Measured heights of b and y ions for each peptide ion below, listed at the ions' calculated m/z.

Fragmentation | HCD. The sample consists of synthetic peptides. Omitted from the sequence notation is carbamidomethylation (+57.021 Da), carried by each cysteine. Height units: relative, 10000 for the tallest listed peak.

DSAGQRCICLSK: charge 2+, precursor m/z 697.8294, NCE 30
147.113;3301 "y1" / 203.066;700 "b2" / 234.145;7002 "y2" / 347.229;1801 "y3" / 388.161;300 "b7^2+" / 444.703;300 "b8^2+" / 507.260;2500 "y4" / 524.719;2200 "b9^2+" /
532.771;200 "y8^2+" / 561.281;1300 "y9^2+" / 581.261;600 "b10^2+" / 596.800;1500 "y10^2+" / 615.284;700 "b6" / 624.777;300 "b11^2+" / 640.316;10000 "y11^2+" / 775.315;900 "b7" /
780.374;300 "y6" / 888.399;3999 "b8" / 936.475;200 "y7" / 1048.430;3799 "b9" / 1064.534;200 "y8" / 1121.555;600 "y9" / 1161.514;3999 "b10" / 1248.546;2800 "b11"

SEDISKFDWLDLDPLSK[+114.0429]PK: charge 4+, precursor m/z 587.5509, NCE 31
147.113;400 "y1" / 217.082;3401 "b2" / 244.166;3000 "y2" / 300.171;200 "y7^3+" / 332.109;3000 "b3" / 392.240;7700 "y6^2+" / 445.193;700 "b4" / 449.753;400 "y7^2+" /
486.303;1200 "y3" / 532.225;400 "b5" / 554.751;500 "b9^2+" / 563.809;100 "y9^2+" / 573.336;10000 "y4" / 611.293;300 "b10^2+" / 660.320;400 "b6" / 668.806;2100 "b11^2+" /
686.420;2100 "y5" / 725.348;200 "b12^2+" / 782.862;700 "b13^2+" / 783.472;5498 "y6" / 807.388;300 "b7" / 831.388;300 "b14^2+" / 898.499;900 "y7" / 922.415;1000 "b8" /
952.002;100 "y15^2+" / 1011.583;200 "y8" / 1108.495;1200 "b9" / 1126.610;300 "y9" / 1221.579;500 "b10" / 1336.606;900 "b11" / 1564.717;200 "b13"

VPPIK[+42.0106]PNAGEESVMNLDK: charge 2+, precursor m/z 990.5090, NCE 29
147.113;1100 "y1" / 197.128;3201 "b2" / 262.140;1100 "y2" / 294.181;1200 "b3" / 375.224;300 "y3" / 407.265;900 "b4" / 489.267;500 "y4" / 523.287;300 "b10^2+" /
577.371;5298 "b5" / 620.307;900 "y5" / 787.380;900 "y14^2+" / 806.408;500 "y7" / 892.448;1600 "y16^2+" / 940.975;10000 "y17^2+" / 1306.594;300 "y12" / 1403.647;7202 "y13" /
1573.753;500 "y14" / 1783.890;1600 "y16"

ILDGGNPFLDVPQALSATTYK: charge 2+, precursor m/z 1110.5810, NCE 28
147.113;200 "y1" / 227.175;300 "b2" / 310.176;500 "y2" / 342.202;300 "b3" / 411.224;600 "y3" / 456.245;300 "b5" / 512.271;900 "y4" / 570.288;2200 "b6" /
583.309;700 "y5" / 667.341;300 "b7" / 670.341;1801 "y6" / 783.425;700 "y7" / 814.409;900 "b8" / 825.940;800 "y15^2+" / 854.462;700 "y8" / 882.962;100 "y16^2+" /
911.473;200 "y17^2+" / 927.493;600 "b9" / 982.520;200 "y9" / 1042.520;900 "b10" / 1054.039;100 "y20^2+" / 1079.573;10000 "y10" / 1141.589;900 "b11" / 1178.642;1801 "y11" /
1293.668;3201 "y12" / 1406.753;1600 "y13" / 1553.821;500 "y14" / 1650.874;2900 "y15"

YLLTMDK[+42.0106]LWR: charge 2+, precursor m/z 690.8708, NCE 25
175.119;1100 "y1" / 277.155;9600 "b2" / 361.198;2000 "y2" / 390.239;2000 "b3" / 445.731;400 "y6^2+" / 474.282;1000 "y3" / 491.286;1000 "b4" / 496.255;500 "y7^2+" /
552.797;4199 "y8^2+" / 609.339;600 "y9^2+" / 622.327;300 "b5" / 644.388;1000 "y4" / 737.354;200 "b6" / 759.415;3101 "y5" / 890.455;4700 "y6" / 907.459;300 "b7" /
991.503;10000 "y7" / 1020.543;400 "b8" / 1104.587;9600 "y8" / 1206.623;200 "b9" / 1217.671;500 "y9"

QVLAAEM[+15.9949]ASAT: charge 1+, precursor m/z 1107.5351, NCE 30
228.134;8486 "b2" / 341.218;10000 "b3" / 412.255;7881 "b4" / 483.293;7271 "b5" / 612.335;8335 "b6" / 759.371;4697 "b7" / 830.408;4092 "b8" / 988.477;4395 "b10"

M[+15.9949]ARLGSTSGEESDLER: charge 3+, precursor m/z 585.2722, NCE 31
175.119;1700 "y1" / 219.080;200 "b2" / 304.162;1700 "y2" / 316.663;300 "b6^2+" / 367.187;300 "b7^2+" / 375.181;200 "b3" / 410.703;200 "b8^2+" / 417.246;2700 "y3" /
503.735;400 "b10^2+" / 532.273;3101 "y4" / 545.286;1100 "b5" / 619.305;10000 "y5" / 632.318;2000 "b6" / 733.366;3501 "b7" / 748.347;8901 "y6" / 820.398;3101 "b8" /
877.420;5498 "b9" / 934.411;5298 "y8" / 1006.462;2200 "b10" / 1021.443;2700 "y9"

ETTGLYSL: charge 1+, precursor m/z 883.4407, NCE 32
219.134;4614 "y2" / 231.098;3333 "b2" / 332.145;1025 "b3" / 382.197;6665 "y3" / 389.167;10000 "b4" / 502.251;8462 "b5" / 653.350;769 "y6" / 665.314;1538 "b6" /
752.346;1282 "b7"

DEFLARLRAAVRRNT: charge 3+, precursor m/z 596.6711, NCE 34
120.066;2308 "y1" / 245.077;10000 "b2" / 390.210;1923 "y3" / 392.145;4231 "b3" / 394.230;1154 "y7^2+" / 472.281;769 "y8^2+" / 501.280;3462 "b8^2+" / 505.229;385 "b4" /
528.823;1154 "y9^2+" / 536.799;1154 "b9^2+" / 546.311;769 "y4" / 572.317;769 "b10^2+" / 642.392;1154 "y11^2+" / 699.902;2308 "b12^2+" / 787.453;769 "y7"

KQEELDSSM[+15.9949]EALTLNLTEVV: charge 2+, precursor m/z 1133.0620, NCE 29
118.086;851 "y1" / 217.155;3936 "y2" / 257.161;745 "b2" / 386.203;1064 "b3" / 447.245;1277 "y4" / 515.246;1170 "b4" / 597.253;1277 "b10^2+" / 628.330;3618 "b5" /
632.772;3618 "b11^2+" / 689.314;2021 "b12^2+" / 739.838;4363 "b13^2+" / 743.357;5425 "b6" / 796.380;1915 "b14^2+" / 830.389;1915 "b7" / 853.401;4148 "b15^2+" / 909.943;10000 "b16^2+" /
960.467;2766 "b17^2+" / 1024.988;1595 "b18^2+" / 1064.456;1170 "b9" / 1074.522;1277 "b19^2+" / 1193.499;2340 "b10" / 1264.536;2766 "b11" / 1377.620;4893 "b12" / 1478.668;1170 "b13"

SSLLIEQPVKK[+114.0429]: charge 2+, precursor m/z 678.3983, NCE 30
175.071;600 "b2" / 261.156;1801 "y1" / 288.155;6899 "b3" / 357.219;100 "y5^2+" / 389.251;4600 "y2" / 401.239;6602 "b4" / 488.319;300 "y3" / 514.324;1600 "b5" /
534.824;300 "y8^2+" / 585.372;10000 "y4" / 591.366;200 "y9^2+" / 643.366;500 "b6" / 713.430;1200 "y5" / 771.425;400 "b7" / 842.473;7500 "y6" / 955.557;7202 "y7" /
967.546;100 "b9" / 1068.641;2400 "y8" / 1181.725;200 "y9"

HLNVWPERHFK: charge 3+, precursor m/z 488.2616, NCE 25
147.113;1250 "y1" / 251.150;3750 "b2" / 294.181;2500 "y2" / 407.222;3750 "y6^2+" / 464.262;8750 "b4" / 500.262;1250 "y7^2+" / 585.302;3750 "b9^2+" / 606.817;6250 "y9^2+" /
650.341;1250 "b5" / 658.836;2500 "b10^2+" / 663.359;6250 "y10^2+" / 813.437;10000 "y6"

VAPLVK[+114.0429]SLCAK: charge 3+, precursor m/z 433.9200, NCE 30
147.113;1500 "y1" / 171.113;4600 "b2" / 218.150;1300 "y2" / 378.181;2300 "y3" / 410.721;900 "y6^2+" / 460.255;1700 "y7^2+" / 491.265;1300 "y4" / 516.797;1100 "y8^2+" /
565.324;10000 "y9^2+" / 578.297;4399 "y5" / 600.842;1200 "y10^2+" / 820.435;3201 "y6" / 919.503;4299 "y7" / 1032.587;1700 "y8"

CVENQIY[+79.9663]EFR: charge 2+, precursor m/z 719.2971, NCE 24
175.119;3899 "y1" / 260.106;7998 "b2" / 322.187;1200 "y2" / 389.149;3899 "b3" / 451.230;1600 "y3" / 631.250;1600 "b5" / 694.260;8198 "y4" / 807.344;7002 "y5" /
1049.445;8501 "y7" / 1178.488;10000 "y8"